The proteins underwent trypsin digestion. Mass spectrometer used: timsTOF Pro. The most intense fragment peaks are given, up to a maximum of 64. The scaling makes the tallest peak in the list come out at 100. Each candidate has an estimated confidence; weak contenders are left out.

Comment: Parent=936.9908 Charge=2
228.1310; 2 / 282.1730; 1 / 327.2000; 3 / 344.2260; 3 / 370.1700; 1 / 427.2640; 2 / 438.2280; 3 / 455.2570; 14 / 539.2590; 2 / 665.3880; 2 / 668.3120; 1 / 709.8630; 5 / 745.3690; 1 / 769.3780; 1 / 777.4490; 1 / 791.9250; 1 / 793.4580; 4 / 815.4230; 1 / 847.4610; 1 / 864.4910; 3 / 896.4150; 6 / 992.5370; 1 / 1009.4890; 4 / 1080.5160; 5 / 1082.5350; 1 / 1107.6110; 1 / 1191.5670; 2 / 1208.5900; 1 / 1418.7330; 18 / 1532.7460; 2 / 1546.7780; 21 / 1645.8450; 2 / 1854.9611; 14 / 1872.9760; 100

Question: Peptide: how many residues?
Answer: The peptide is 16 residues long.

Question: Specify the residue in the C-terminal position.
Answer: That is lysine (K).

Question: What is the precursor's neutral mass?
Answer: Multiplying (m/z − 1.00728) by 2 gives a neutral mass of 1871.967 Da.

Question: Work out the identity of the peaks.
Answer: 539.26 is y4, 896.42 is y7 +EEV, 1009.49 is y8 +I, 1080.52 is y9 +A, 1208.59 is y10 +Q, 1418.73 is y12 +PI, 709.86 is y12^2+, 1546.78 is y13 +Q, 1645.85 is y14 +V, 228.13 is b2 +LN, 327.20 is b3 +V, 455.26 is b4 +Q, 665.39 is b6 +PI, 793.46 is b7 +Q, 864.49 is b8 +A, 1191.57 is y10-17, 438.23 is b4-17, 847.46 is b8-17, 427.26 is a4, 1872.98 is precursor

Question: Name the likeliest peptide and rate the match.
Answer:
- LNVQPIQAIEEVNMFK: secure

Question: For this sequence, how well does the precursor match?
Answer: The error is -7.7 ppm relative to the theoretical m/z of 936.9980.

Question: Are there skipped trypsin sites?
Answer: There are none.